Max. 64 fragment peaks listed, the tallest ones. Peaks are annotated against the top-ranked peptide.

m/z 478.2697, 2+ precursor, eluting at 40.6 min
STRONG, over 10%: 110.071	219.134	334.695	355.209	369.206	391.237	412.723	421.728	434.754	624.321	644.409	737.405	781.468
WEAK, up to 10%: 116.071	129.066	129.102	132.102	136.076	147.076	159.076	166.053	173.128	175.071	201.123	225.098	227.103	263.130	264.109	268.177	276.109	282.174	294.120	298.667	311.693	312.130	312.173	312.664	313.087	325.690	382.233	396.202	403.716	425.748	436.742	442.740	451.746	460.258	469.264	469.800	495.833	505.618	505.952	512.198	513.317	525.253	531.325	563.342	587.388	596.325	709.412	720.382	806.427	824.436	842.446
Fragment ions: 132.102 -> y_1 +L; 219.134 -> y_2 +S; 587.388 -> y_5 +RVL; 644.409 -> y_6 +G; 781.468 -> y_7 +H; 391.237 -> y_7^2+; 434.754 -> y_8^2+ +S; 175.071 -> b_2 +SS; 312.130 -> b_3 +H; 525.253 -> b_5 +GR; 263.130 -> b_5^2+; 624.321 -> b_6 +V; 312.664 -> b_6^2+; 737.405 -> b_7 +L; 369.206 -> b_7^2+; 824.436 -> b_8 +S; 412.723 -> b_8^2+; 201.123 -> y_2-H2O; 382.233 -> y_7-H2O^2+; 425.748 -> y_8-H2O^2+; 294.120 -> b_3-H2O; 720.382 -> b_7-NH3; 806.427 -> b_8-H2O; 403.716 -> b_8-H2O^2+; 147.076 -> a_2; 596.325 -> a_6; 709.412 -> a_7; 469.264 -> p-H2O^2+; 225.098 -> int(SH); 110.071 -> immonium H
Candidate sequences:
* SSHGRVLSL, 99%
PTMs: none
Formula: C40H70N14O13
Theoretical neutral mass: 954.5247 Da
Share of listed intensity explained: 73%
Bond coverage: 8 of 8
Source protein: E3 ubiquitin-protein ligase AMFR (AMFR, Q9UKV5)
Residues: 181-189
Organism: Homo sapiens

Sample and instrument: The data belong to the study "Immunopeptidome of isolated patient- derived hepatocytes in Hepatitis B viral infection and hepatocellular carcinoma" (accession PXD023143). The sample was obtained from Homo sapiens. Data were acquired on peptides that had not been treated with a protease. The measurements used Orbitrap Fusion Lumos as the mass spectrometer and HCD for fragmentation.